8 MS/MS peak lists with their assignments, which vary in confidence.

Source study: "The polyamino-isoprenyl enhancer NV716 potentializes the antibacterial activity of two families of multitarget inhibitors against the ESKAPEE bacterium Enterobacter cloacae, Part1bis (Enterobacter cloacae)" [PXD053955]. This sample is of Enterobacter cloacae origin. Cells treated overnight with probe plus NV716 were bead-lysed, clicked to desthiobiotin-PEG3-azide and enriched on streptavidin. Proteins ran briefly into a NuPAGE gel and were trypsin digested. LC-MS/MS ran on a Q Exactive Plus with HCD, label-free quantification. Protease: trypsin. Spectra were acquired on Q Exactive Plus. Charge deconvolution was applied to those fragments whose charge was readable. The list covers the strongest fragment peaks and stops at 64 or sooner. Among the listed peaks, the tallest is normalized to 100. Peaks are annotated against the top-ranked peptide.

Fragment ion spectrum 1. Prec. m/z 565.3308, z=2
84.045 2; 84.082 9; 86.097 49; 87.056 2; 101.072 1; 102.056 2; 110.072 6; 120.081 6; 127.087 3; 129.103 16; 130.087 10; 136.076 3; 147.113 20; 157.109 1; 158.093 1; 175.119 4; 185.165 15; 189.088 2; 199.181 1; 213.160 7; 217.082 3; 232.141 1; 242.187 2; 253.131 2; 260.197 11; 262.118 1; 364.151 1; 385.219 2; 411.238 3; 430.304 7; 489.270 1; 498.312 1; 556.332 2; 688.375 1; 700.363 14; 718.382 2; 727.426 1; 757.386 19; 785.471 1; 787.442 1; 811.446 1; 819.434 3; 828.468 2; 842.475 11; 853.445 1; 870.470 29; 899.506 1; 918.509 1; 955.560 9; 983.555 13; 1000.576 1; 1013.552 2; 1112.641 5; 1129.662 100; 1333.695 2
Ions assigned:
  147.113 y1
  260.197 y2
  430.304 y4
  385.219 b3
  700.363 b6
  757.386 b7
  870.470 b8
  983.555 b9
  129.103 y1-H2O
  130.087 y1-NH3
  242.187 y2-H2O
  853.445 b8-NH3
  842.475 a8
  955.560 a9
  556.332 p-H2O²⁺
  1129.662 p
  84.045 Imm-E-H2O
  84.082 Imm-K-NH3
  86.097 Imm-L/I
  102.056 Imm-E
Top candidate: RVEISN[+0.9840]GLLK [98%]
Modified residues: deamidation on N6; Backbone bonds with an ion: 5 of 9; Measured neutral mass: 1128.647 Da

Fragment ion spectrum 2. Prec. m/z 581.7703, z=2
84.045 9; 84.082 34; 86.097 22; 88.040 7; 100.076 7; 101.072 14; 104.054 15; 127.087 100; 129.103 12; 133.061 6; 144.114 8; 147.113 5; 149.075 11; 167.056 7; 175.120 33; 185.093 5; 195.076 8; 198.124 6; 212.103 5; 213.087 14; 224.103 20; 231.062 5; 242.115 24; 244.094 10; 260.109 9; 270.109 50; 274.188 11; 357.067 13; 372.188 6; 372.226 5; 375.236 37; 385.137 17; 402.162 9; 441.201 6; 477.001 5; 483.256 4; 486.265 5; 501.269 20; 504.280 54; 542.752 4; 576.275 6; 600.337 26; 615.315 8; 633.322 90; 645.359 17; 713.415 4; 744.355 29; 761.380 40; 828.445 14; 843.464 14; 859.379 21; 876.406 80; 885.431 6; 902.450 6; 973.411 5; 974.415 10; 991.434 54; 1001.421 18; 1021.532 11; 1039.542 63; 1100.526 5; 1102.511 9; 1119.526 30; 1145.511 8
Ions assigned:
  175.120 y1
  274.188 y2
  375.236 y3
  504.280 y4
  633.322 y5
  761.380 y6
  876.406 y7
  991.434 y8
  402.162 b3
  486.265 y4-H2O
  615.315 y5-H2O
  744.355 y6-NH3
  372.188 y6-H2O²⁺
  859.379 y7-NH3
  974.415 y8-NH3
  270.109 b2-NH3
  385.137 b3-NH3
  144.114 a1
  231.062 internal DD
  244.094 internal DQ
  84.045 Imm-E-H2O
  88.040 Imm-D
  101.072 Imm-Q
Top candidate: K[+43.0058]DDQEETVR [45%]; or [+43.0058]-KDDQEETVR [45%]
The peaks do not settle the modification site.
Taxon: Enterobacter cloacae; Measured neutral mass: 1161.526 Da

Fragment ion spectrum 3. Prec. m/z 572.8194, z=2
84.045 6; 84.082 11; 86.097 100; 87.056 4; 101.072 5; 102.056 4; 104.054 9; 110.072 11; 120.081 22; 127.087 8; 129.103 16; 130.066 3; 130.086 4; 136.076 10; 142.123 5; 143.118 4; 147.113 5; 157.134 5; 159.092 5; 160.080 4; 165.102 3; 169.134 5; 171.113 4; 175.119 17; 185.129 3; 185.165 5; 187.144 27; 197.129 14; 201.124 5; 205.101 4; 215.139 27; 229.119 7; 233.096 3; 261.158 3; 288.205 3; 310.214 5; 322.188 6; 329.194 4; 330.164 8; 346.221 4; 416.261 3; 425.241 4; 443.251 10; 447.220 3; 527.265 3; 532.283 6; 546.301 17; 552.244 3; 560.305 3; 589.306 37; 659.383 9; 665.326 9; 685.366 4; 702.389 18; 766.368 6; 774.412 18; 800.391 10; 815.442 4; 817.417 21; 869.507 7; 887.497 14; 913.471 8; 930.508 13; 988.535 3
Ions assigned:
  175.119 y1
  346.221 y2
  532.283 y4
  589.306 y5
  702.389 y6
  817.417 y7
  930.508 y8
  215.139 b2
  443.251 b4
  329.194 y2-NH3
  685.366 y6-NH3
  800.391 y7-NH3
  913.471 y8-NH3
  197.129 b2-H2O
  310.214 b3-H2O
  425.241 b4-H2O
  187.144 a2
  143.118 internal LG-CO
  171.113 internal LG
  201.124 internal LD-CO
  229.119 internal LD
  330.164 internal TLD
  84.045 Imm-E-H2O
  86.097 Imm-L/I
  102.056 Imm-E
Top candidate: LTLDLGGEK[+43.0058]R [90%]
Modified residues: carbamylation on K9; Backbone bonds with an ion: 7 of 9; Measured neutral mass: 1143.624 Da

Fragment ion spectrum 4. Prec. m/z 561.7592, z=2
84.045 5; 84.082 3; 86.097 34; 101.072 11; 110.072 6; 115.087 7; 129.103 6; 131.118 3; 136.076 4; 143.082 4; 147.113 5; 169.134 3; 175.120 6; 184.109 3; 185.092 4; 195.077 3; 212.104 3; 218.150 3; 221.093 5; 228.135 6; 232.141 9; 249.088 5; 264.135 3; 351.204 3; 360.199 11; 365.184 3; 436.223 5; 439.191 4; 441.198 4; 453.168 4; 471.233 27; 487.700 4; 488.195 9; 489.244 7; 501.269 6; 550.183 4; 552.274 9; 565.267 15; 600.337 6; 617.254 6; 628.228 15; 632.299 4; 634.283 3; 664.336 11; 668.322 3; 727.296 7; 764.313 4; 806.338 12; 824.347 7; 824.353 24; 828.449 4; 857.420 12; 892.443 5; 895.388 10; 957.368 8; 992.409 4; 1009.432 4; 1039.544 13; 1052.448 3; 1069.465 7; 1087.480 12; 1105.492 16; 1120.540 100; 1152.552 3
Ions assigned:
  175.120 y1
  232.141 y2
  360.199 y3
  489.244 y4
  628.228 y5
  727.296 y6
  824.347 y7
  895.388 y8
  1009.432 y9
  228.135 b2
  634.283 b6
  471.233 y4-H2O
  806.338 y7-H2O
  439.191 y8-H2O²⁺
  992.409 y9-NH3
  617.254 b6-NH3
  84.045 Imm-E-H2O
  86.097 Imm-L/I
  101.072 Imm-Q
Top candidate: LNAPVDEQGR, carrying an aluminium ion in place of three protons (+23.958 Da) at an undetermined site [90%]
Measured neutral mass: 1121.504 Da

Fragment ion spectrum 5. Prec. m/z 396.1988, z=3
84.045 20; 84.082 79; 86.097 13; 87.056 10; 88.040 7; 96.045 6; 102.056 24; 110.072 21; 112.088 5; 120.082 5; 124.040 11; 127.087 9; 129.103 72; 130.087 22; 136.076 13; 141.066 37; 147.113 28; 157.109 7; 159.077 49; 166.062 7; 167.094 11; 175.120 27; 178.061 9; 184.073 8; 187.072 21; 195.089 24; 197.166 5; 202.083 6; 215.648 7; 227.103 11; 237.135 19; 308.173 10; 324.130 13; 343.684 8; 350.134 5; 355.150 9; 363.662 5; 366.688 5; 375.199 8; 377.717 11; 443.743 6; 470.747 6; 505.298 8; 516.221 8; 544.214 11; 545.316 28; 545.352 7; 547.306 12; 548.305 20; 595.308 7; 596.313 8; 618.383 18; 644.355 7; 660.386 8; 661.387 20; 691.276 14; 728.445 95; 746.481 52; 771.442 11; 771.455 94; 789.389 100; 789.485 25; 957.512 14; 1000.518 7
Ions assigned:
  147.113 y1
  545.352 y4
  771.442 y6
  443.743 y7²⁺
  1000.518 y8
  187.072 b2
  129.103 y1-H2O
  130.087 y1-NH3
  377.717 y6-NH3²⁺
  159.077 a2
  84.045 Imm-E-H2O
  84.082 Imm-K-NH3
  87.056 Imm-N
  88.040 Imm-D
  102.056 Imm-E
  112.088 Imm-R-NH3
Top candidate: GENDPEAK[+43.0058]RK [40%]
Measured neutral mass: 1185.575 Da

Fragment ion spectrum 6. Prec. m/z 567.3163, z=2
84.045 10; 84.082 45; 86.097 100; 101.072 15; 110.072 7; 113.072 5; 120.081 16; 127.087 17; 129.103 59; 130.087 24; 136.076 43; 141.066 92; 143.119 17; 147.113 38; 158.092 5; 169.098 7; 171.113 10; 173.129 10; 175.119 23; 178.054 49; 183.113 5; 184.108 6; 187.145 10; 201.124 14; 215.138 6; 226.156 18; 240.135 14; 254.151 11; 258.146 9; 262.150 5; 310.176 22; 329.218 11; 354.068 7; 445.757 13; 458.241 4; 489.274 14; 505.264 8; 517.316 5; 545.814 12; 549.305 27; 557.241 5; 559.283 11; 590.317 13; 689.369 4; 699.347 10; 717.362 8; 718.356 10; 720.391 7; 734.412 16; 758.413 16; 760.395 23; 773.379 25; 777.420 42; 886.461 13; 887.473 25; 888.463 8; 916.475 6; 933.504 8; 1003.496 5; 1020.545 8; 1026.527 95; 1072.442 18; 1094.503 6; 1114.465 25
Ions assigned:
  175.119 y1
  262.150 y2
  549.305 y5
  720.391 y6
  777.420 y7
  933.504 y9
  1020.545 y10
  201.124 b2
  258.146 b3
  158.092 y1-NH3
  760.395 y7-NH3
  916.475 y9-NH3
  183.113 b2-H2O
  240.135 b3-H2O
  173.129 a2
  86.097 Imm-L/I
Top candidate: LSGVGK[+43.0058]STVSR [90%]
Modified residues: carbamylation on K6; Backbone bonds with an ion: 8 of 10; Measured neutral mass: 1132.618 Da

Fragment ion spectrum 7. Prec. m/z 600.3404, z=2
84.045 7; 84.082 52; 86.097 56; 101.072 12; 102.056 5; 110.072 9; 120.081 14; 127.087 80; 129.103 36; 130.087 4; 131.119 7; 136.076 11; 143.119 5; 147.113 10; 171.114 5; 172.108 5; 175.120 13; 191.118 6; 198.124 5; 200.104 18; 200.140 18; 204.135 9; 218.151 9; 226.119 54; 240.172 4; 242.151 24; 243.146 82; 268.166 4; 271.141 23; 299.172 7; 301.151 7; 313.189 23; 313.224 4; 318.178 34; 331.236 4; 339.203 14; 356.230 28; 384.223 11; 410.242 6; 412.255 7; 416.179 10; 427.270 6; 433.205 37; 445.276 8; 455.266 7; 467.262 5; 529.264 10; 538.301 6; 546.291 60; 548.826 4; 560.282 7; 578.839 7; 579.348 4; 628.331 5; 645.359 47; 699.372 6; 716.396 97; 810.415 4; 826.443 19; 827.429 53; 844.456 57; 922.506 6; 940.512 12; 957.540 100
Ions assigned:
  147.113 y1
  204.135 y2
  318.178 y3
  433.205 y4
  546.291 y5
  645.359 y6
  716.396 y7
  844.456 y8
  957.540 y9
  243.146 b2
  356.230 b3
  129.103 y1-H2O
  130.087 y1-NH3
  301.151 y3-NH3
  416.179 y4-NH3
  529.264 y5-NH3
  628.331 y6-NH3
  699.372 y7-NH3
  826.443 y8-H2O
  827.429 y8-NH3
  940.512 y9-NH3
  226.119 b2-NH3
  339.203 b3-NH3
  467.262 b4-NH3
  538.301 b5-NH3
  143.119 internal AV-CO
  171.114 internal AV
  172.108 internal QA-CO
  200.104 internal QA
  242.151 internal LQ
  299.172 internal QAV
  313.189 internal LQA
  412.255 internal LQAV
  84.045 Imm-Q-NH3
  84.082 Imm-K-NH3
  86.097 Imm-L/I
  101.072 Imm-Q
Top candidate: AK[+43.0058]LQAVLDNGK [90%]
Modified residues: carbamylation on K2; Backbone bonds with an ion: 9 of 10; Measured neutral mass: 1198.666 Da

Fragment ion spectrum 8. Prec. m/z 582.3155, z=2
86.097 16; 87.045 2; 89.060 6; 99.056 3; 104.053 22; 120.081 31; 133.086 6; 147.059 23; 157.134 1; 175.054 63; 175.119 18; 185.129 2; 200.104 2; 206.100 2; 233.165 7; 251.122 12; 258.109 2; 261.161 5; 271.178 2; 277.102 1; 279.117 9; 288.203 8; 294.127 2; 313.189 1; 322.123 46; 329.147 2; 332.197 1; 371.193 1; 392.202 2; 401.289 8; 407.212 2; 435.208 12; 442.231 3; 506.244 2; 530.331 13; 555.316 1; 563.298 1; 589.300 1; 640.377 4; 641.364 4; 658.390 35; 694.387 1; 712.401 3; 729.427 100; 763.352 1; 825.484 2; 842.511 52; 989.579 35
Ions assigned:
  175.119 y1
  288.203 y2
  401.289 y3
  530.331 y4
  658.390 y5
  729.427 y6
  842.511 y7
  989.579 y8
  175.054 b1
  322.123 b2
  435.208 b3
  506.244 b4
  763.352 b6
  271.178 y2-NH3
  640.377 y5-H2O
  641.364 y5-NH3
  712.401 y6-NH3
  825.484 y7-NH3
  147.059 a1
  294.127 a2
  407.212 a3
  157.134 internal LA-CO
  185.129 internal LA
  200.104 internal AQ
  233.165 internal FL-CO
  258.109 internal QE
  261.161 internal FL
  313.189 internal LAQ
  329.147 internal AQE
  332.197 internal FLA
  371.193 internal QEI
  442.231 internal LAQE
  86.097 Imm-L/I
  104.053 Imm-M
  120.081 Imm-F
Top candidate: [+43.0058]-MFLAQEIIR [90%]
Modified residues: carbamylation on the N-terminus; Backbone bonds with an ion: 8 of 8; Taxon: Enterobacter cloacae; Measured neutral mass: 1162.616 Da